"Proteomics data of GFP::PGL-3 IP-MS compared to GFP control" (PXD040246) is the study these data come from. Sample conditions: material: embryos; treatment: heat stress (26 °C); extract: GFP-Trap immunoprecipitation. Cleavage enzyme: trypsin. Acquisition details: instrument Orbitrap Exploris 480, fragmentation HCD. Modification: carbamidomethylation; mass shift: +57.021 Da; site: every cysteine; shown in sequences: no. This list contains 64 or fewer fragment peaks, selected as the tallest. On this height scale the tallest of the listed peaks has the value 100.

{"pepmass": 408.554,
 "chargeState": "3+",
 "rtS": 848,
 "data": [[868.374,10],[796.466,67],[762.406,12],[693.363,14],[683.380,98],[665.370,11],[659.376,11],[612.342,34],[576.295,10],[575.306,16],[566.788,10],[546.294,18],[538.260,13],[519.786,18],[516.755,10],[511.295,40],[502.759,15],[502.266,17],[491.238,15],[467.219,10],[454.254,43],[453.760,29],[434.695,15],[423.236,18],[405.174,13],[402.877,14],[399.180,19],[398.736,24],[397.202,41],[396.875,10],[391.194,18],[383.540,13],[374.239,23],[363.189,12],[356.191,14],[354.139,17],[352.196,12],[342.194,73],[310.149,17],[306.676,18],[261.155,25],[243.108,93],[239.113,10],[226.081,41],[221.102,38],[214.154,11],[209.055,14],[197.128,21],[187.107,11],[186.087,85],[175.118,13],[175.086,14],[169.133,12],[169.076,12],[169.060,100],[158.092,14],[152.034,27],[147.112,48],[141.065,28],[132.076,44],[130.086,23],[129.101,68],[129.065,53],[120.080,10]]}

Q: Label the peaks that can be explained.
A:
- y1, 147.112
- y2, 261.155
- y3, 374.239
- y4, 511.295
- y5, 612.342
- y5^2, 306.676
- y6, 683.380
- y6^2, 342.194
- y7, 796.466
- y7^2, 398.736
- y9^2, 519.786
- b2, 186.087
- y1-H2O, 129.101
- y1-NH3, 130.086
- y6-H2O, 665.370
- y8-H2O^2, 453.760
- y8-NH3^2, 454.254
- y10-NH3^2, 575.306
- b2-NH3, 169.060
- a2, 158.092
- parent-NH3^3, 402.877
- TH-H2O internal, 221.102
- TH internal, 239.113
- QN internal, 243.108
- ATH internal, 310.149
- THL internal, 352.196
- NQI internal, 356.191
- IATH internal, 423.236

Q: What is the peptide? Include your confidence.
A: GQNQIATHLNK
Chance of being right: 0.99

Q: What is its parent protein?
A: Trifunctional enzyme subunit alpha, mitochondrial (ech-1.2, Q9GYT0), residues 417 to 427.

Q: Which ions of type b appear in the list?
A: b2.